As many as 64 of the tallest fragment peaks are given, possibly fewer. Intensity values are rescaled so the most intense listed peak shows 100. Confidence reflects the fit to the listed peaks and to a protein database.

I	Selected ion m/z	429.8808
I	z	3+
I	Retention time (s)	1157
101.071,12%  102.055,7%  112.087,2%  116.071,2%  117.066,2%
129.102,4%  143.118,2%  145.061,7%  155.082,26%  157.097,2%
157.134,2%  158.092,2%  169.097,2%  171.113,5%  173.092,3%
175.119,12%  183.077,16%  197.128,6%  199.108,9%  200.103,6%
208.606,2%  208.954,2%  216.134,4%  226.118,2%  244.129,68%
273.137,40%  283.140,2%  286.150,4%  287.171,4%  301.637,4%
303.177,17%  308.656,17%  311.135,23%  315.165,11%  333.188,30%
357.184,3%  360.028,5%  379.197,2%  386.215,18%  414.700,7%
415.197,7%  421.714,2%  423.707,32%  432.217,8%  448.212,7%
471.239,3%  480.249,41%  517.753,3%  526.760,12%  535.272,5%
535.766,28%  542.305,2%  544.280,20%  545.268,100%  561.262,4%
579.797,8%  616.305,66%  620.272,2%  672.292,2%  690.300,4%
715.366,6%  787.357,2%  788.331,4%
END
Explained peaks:
  480.249 y7++
  423.707 y6++
  535.766 y8-NH3++
  311.135 b3-H2O
  544.280 y8++
  303.177 y2
  183.077 b2-H2O
  101.071 Imm-Q
  175.119 y1
  432.217 y3
  579.797 y9++
  414.700 y6-H2O++
  415.197 y3-NH3
  102.055 a1
  535.272 y8-H2O++
  561.262 y4
  690.300 y5
  286.150 y2-NH3
  173.092 a2
  471.239 y7-H2O++
  672.292 y5-H2O
  158.092 y1-NH3
  112.087 Imm-R-NH3
Leading candidate: EAQLREEEQR
Confidence in the match: 0.99
Modified residues: none
Theoretical neutral mass: 1286.6215 Da
Bonds covered: 9 of 9
From protein: Cleft lip and palate transmembrane protein 1 (Clptm1) protein (BN1205_105140, B6KVA6)
Taxon: Toxoplasma gondii
Precursor neutral mass: 1286.621 Da
Stretches of unproven order: none

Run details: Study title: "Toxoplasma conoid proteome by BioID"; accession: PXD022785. The material is from Toxoplasma gondii RH. Recorded for this sample: strain: RH Δku80 TATi; material: tachyzoites; treatment: biotin; dose: 150 µM; time: 24 h; medium: ED1 medium in human foreskin fibroblasts; extract: streptavidin pulldown. The peptides come from proteins digested with trypsin. Mass spectrometer used: Q Exactive.